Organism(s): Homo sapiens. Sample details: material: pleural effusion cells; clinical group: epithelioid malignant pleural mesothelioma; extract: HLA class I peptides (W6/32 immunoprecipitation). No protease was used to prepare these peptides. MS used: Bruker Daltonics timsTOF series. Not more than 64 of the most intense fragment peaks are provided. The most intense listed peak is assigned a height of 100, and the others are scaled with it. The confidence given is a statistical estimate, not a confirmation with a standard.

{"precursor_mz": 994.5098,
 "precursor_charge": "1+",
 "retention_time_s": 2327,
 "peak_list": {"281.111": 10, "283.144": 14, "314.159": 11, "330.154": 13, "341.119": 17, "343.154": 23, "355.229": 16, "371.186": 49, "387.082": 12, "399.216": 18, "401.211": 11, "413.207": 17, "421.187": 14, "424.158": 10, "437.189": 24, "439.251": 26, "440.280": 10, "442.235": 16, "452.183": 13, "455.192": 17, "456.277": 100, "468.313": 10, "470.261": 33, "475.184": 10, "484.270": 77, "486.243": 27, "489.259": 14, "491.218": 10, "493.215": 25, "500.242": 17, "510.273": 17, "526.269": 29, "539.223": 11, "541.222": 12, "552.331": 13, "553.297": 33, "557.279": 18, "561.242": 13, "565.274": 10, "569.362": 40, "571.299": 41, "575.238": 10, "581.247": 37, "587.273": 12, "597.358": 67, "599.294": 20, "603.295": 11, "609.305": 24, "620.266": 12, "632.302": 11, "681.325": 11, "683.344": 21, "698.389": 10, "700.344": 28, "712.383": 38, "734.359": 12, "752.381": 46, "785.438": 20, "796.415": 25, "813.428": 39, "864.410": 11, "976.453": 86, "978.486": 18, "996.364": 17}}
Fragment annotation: y6 = 681.325, y7 +A = 752.381, b3 +LEA = 314.159, b4 +G = 371.186, b5 +I = 484.270, b6 +L = 597.358, b7 +D = 712.383, b8 +T = 813.428, y4-H2O = 493.215, y7-H2O = 734.359, a5 = 456.277, a6 = 569.362, a8 = 785.438, p-H2O = 976.453, int AGIL = 355.229, int GILD = 399.216
First choice: LEAGILDTY, 99%
Mods: none | Theoretical neutral mass: 993.5019 Da | Bonds covered: 7 of 8 | Protein: T-complex protein 1 subunit theta (CCT8, P50990) | Residues: 493-501 | Taxon: Homo sapiens | Measured neutral mass: 993.503 Da | Order not shown by the fragments: L1-E2